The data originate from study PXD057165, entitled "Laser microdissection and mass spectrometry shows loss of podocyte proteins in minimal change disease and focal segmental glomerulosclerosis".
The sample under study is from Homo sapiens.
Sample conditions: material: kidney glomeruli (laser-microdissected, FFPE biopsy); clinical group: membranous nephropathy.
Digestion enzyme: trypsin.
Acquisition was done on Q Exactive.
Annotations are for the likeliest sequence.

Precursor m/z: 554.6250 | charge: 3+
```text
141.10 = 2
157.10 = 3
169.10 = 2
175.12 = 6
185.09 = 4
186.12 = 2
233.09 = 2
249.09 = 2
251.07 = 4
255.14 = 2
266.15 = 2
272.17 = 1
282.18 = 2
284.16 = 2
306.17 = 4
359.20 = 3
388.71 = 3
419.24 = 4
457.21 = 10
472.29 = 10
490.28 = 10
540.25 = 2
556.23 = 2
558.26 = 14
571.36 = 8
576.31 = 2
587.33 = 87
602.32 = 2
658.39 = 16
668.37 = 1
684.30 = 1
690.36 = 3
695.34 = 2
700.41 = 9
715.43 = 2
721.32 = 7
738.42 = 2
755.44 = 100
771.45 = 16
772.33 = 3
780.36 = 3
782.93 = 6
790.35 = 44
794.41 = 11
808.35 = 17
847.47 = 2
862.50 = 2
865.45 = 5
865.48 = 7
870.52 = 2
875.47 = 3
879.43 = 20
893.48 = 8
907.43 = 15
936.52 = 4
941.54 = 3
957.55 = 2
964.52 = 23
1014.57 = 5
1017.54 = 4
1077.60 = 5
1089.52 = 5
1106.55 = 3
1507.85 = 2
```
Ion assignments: 157.10 int(PS-CO); 175.12 y1; 185.09 int(PS); 255.14 y2-NH3; 266.15 int(SVP-H2O); 272.17 y2; 284.16 int(SVP); 359.20 y3; 419.24 y8-NH3^2+; 457.21 b5; 472.29 y4; 540.25 b6-H2O; 558.26 b6; 571.36 y5; 658.39 y6; 721.32 b7; 738.42 y7-NH3; 755.44 y7; 780.36 a8; 790.35 b8-H2O; 808.35 b8; 879.43 a9; 907.43 b9; 941.54 y9
Possible peptides:
#1 RGGADTYSVPSVLSPR (99%)
Formula: C71H116N22O24
Precursor error: -0.1 ppm
Intensity explained: 53%
Neutral mass: 1660.853 Da